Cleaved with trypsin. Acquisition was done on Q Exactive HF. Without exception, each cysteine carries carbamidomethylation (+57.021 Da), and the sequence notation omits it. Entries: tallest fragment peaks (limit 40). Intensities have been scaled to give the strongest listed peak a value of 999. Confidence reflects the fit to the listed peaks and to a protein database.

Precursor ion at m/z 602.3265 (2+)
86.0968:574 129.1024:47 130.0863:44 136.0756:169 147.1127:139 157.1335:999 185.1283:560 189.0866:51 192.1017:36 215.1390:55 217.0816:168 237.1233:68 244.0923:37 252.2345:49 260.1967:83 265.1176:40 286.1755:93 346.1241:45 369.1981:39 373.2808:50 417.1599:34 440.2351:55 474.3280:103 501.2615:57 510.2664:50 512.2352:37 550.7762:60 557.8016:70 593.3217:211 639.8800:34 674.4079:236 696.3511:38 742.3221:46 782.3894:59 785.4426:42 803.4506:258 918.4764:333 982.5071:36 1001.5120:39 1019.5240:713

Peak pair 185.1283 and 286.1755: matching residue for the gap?
Observed difference: 101.0472. Matching residue: threonine (T). Residue mass: 101.0477.

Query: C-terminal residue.
Lysine, i.e. K.

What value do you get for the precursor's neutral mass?
1202.638 Da, found by subtracting 1.00728 from the m/z and multiplying the difference by 2.

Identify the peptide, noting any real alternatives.
- ALTDEAETLLK	confident, 99%

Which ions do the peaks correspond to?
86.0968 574 immonium L/I
129.1024 47 y(1)-H2O
130.0863 44 y(1)-NH3
136.0756 169 n/a
147.1127 139 y(1)
157.1335 999 a(2)
185.1283 560 b(2)
189.0866 51 int TD-CO
192.1017 36 n/a
215.1390 55 int LT
217.0816 168 int TD
237.1233 68 n/a
244.0923 37 n/a
252.2345 49 n/a
260.1967 83 y(2)
265.1176 40 n/a
286.1755 93 b(3)
346.1241 45 int TDE
369.1981 39 n/a
373.2808 50 y(3)
417.1599 34 int TDEA
440.2351 55 n/a
474.3280 103 y(4)
501.2615 57 y(9)-H2O^2+
510.2664 50 y(9)^2+
512.2352 37 b(5)-H2O
550.7762 60 n/a
557.8016 70 y(10)-H2O^2+
593.3217 211 p-H2O^2+
639.8800 34 n/a
674.4079 236 y(6)
696.3511 38 n/a
742.3221 46 n/a
782.3894 59 n/a
785.4426 42 y(7)-H2O
803.4506 258 y(7)
918.4764 333 y(8)
982.5071 36 n/a
1001.5120 39 y(9)-H2O
1019.5240 713 y(9)

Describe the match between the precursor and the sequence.
Calculation gives m/z 602.3270, hence an error of -0.8 ppm.

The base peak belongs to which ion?
That peak, m/z 157.1335, is a(2): the first 2 residues (AL), charge 1+, minus CO.